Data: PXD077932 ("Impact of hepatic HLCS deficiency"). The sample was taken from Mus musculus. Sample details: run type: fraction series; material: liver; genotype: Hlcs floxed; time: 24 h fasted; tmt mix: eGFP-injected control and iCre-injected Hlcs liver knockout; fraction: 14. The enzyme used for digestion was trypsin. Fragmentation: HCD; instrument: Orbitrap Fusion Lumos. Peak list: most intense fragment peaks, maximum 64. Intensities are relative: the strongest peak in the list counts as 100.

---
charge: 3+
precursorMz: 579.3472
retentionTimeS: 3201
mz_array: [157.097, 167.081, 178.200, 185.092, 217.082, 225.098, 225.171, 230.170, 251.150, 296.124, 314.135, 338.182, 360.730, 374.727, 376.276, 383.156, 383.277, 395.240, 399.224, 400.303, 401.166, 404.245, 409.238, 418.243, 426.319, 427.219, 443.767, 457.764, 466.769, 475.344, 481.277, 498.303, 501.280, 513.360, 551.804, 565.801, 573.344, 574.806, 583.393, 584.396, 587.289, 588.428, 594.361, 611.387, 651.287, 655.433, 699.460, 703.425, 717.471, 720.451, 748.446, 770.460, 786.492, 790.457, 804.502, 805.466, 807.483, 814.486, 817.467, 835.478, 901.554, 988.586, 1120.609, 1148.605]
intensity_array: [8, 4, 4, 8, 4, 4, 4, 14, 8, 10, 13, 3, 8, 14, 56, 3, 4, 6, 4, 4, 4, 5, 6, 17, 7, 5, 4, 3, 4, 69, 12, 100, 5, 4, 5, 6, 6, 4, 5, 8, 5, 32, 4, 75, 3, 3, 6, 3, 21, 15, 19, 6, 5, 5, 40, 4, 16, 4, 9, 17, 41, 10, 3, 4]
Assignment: RLIDLHSPSEIVK(tmt)
Confidence: very high
Modified residues: a TMT 6/10/11-plex tag on K13; Elemental formula: C75[13C]4H135N20[15N]O22; Precursor mass error: +0.2 ppm; Matched intensity: 88%; Cleavages seen: 10 of 12; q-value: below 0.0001; Precursor neutral mass: 1735.020 Da; Order not fixed by the main ion series: R1-I3
Annotation: 157.097 [int(SP-CO)]; 167.081 [int(SP-H2O)]; 185.092 [int(SP)]; 217.082 [int(SE)]; 225.098 [int(HS)]; 230.170 [intact tag]; 251.150 [int(LH)]; 296.124 [int(PSE-H2O)]; 314.135 [int(PSE)]; 338.182 [int(LHS)]; 374.727 [b6++]; 376.276 [y1+]; 383.277 [b3+]; 401.166 [int(SPSE)]; 409.238 [b7-H2O++]; 418.243 [b7++]; 427.219 [int(PSEI)]; 457.764 [b8-H2O++]; 466.769 [b8++]; 475.344 [y2+]; 481.277 [b4-NH3+]; 498.303 [b4+]; 501.280 [b9-H2O++]; 565.801 [b10-H2O++]; 573.344 [prec-H2O+++]; 574.806 [b10++]; 583.393 [a5+]; 588.428 [y3+]; 594.361 [b5-NH3+]; 611.387 [b5+]; 699.460 [y4-H2O+]; 717.471 [y4+]; 720.451 [a6+]; 748.446 [b6+]; 786.492 [y5-H2O+]; 804.502 [y5+]; 807.483 [a7+]; 817.467 [b7-H2O+]; 835.478 [b7+]; 901.554 [y6+]; 988.586 [y7+]; 1120.609 [a10+]; 1148.605 [b10+]